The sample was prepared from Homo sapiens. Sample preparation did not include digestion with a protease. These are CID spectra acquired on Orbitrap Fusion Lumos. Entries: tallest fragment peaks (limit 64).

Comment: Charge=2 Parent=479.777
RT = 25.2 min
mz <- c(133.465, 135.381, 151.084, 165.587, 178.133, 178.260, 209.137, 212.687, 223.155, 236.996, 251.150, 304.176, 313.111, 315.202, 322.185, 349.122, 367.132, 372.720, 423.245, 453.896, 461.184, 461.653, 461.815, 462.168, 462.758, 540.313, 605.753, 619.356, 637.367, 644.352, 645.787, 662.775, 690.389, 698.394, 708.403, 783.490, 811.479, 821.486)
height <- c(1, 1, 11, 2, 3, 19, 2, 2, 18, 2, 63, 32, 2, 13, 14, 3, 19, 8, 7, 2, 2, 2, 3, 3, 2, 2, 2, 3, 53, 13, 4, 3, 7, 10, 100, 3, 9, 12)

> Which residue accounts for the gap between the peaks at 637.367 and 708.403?
The two peaks differ by 71.036; this matches alanine (A), residue mass 71.037.

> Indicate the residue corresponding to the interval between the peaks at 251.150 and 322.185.
The gap is 71.035, which matches alanine (A), residue mass 71.037.

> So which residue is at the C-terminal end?
K (lysine).

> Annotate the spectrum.
m/z 315.20: y3
m/z 540.31: y5
m/z 637.37: y6
m/z 708.40: y7
m/z 821.49: y8
m/z 251.15: b2
m/z 322.19: b3
m/z 644.35: b6
m/z 304.18: b3-H2O
m/z 223.16: a2

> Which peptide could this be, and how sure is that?
HLAPPQPAK - almost certain, 99%

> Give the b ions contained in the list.
b2, b3 and b6.